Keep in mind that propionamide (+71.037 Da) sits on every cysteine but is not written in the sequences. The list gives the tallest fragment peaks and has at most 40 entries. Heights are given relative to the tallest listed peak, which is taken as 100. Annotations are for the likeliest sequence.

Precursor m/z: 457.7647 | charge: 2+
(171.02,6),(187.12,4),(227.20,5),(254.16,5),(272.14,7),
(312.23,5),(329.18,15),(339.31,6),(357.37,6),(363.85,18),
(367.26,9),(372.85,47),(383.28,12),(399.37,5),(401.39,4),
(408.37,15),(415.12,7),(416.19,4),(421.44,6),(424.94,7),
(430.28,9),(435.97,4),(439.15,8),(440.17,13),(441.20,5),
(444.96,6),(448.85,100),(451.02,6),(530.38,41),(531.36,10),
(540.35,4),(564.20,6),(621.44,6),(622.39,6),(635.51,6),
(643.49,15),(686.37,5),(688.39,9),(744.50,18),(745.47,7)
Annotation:
312.23 → y2
383.28 → y3
530.38 → y4
643.49 → y5
744.50 → y6
372.85 → y6++
408.37 → y7++
272.14 → b3
363.85 → y6-H2O++
254.16 → b3-H2O
367.26 → b4-H2O
357.37 → a4
448.85 → precursor-H2O++
531.36 → y4 M+1
745.47 → y6 M+1
Candidates, best first:
#1 VATIFAHR - 0.99
PTMs: none
Molecular formula: C42H67N13O10
Calculated mass: 913.5134 Da
Precursor error: +1.6 ppm
Share of listed intensity explained: 66%
Bonds covered: 6 of 7
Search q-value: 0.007
Measured neutral mass: 913.515 Da

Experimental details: Recorded for this sample: run type: fraction series; organism: Methanosaeta and Candidatus Velamenicoccus archaeovorus (enrichment culture); material: cells; medium: methanogenic medium with limonene as carbon source; fraction: gel slice 02. Protease: trypsin. Data were collected with CID fragmentation on LTQ Orbitrap Velos. The fragment scans are low resolution (about ±0.5 m/z).